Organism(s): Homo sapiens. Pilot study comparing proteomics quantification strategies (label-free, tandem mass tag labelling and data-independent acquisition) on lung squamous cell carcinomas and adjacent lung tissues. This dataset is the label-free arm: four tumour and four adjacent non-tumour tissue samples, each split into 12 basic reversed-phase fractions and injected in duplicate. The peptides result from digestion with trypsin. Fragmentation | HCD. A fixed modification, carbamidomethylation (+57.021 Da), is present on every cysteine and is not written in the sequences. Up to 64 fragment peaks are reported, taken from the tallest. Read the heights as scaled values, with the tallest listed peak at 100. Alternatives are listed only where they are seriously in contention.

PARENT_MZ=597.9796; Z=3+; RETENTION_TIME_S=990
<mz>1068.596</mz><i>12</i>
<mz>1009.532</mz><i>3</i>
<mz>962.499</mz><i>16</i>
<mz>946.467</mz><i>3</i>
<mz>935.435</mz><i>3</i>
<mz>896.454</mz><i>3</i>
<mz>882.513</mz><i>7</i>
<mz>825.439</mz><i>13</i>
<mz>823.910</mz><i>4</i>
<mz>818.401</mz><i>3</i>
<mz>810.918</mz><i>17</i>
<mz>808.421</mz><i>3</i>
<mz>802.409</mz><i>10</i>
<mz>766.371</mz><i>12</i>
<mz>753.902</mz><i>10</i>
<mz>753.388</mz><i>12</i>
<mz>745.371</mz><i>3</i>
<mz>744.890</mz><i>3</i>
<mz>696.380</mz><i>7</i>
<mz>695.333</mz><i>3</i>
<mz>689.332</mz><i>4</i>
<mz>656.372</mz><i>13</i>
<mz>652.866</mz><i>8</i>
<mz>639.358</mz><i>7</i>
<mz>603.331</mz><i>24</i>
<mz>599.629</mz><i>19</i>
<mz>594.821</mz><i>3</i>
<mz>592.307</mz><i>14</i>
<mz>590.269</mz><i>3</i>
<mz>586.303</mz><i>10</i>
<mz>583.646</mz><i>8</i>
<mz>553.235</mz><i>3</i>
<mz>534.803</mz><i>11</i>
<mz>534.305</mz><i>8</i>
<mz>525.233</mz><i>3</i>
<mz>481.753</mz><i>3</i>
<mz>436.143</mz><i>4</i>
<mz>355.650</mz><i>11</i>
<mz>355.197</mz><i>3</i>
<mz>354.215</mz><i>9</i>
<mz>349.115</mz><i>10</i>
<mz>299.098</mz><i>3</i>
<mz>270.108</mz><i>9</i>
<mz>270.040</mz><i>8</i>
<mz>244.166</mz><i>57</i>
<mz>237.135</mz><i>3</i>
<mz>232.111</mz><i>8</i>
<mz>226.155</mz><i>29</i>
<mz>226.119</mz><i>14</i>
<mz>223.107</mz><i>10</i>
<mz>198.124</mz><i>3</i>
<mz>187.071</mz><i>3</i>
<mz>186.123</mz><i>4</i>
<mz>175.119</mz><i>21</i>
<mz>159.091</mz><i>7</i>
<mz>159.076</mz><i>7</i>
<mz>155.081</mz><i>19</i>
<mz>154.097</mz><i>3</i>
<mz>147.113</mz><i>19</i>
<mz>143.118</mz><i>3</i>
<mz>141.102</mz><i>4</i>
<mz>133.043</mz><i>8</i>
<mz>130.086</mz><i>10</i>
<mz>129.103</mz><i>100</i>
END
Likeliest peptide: (carb)-KDNSVHWERPQKPK
Estimated probability: 0.99
Other contenders: none in contention
Chemical formula: C78H122N26O23
Theoretical neutral mass: 1790.9176 Da
Explained intensity: 54%
Precursor neutral mass: 1790.917 Da
Order not shown by the fragments: D2-N3, E8-K12
Peaks accounted for:
mz,ion
129.10,y1-H2O+
244.17,y2+
226.16,y2-H2O+
603.33,y9++
147.11,y1+
810.92,y13++
592.31,prec-NH3+++
1068.60,y8+
766.37,b12-NH3++
534.80,y8++
802.41,y13-NH3++
130.09,y1-NH3+
270.11,b2-NH3+
354.22,int PQK
652.87,y10++
696.38,y11++
159.09,immonium W
882.51,y7+
594.82,y9-NH3++
744.89,y12-NH3++